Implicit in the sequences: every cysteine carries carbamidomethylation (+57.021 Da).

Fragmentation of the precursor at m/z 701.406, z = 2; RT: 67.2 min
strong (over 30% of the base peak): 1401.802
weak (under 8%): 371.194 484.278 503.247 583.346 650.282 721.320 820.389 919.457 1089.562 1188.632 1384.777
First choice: RQQAAIGLEIFR
Estimated confidence: 60%
Observed mass: 1400.797 Da
Ions assigned: 484.278 b9^2 | 1401.802 p
Likely also present: DVVGLVVAM[+15.9949]PDGSK (2+, m/z 701.87): 371.194 b4 | 503.247 y5 | 583.346 b6 | 650.282 y6 | 721.320 y7 | 820.389 y8 | 919.457 y9 | 1089.562 y11 | 1188.632 y12

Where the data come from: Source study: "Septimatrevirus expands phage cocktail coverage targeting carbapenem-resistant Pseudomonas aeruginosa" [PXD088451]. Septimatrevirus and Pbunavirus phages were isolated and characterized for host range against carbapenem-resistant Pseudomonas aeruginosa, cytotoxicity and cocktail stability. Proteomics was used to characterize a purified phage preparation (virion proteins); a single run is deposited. The peptides result from digestion with trypsin. The spectra were recorded on timsTOF HT.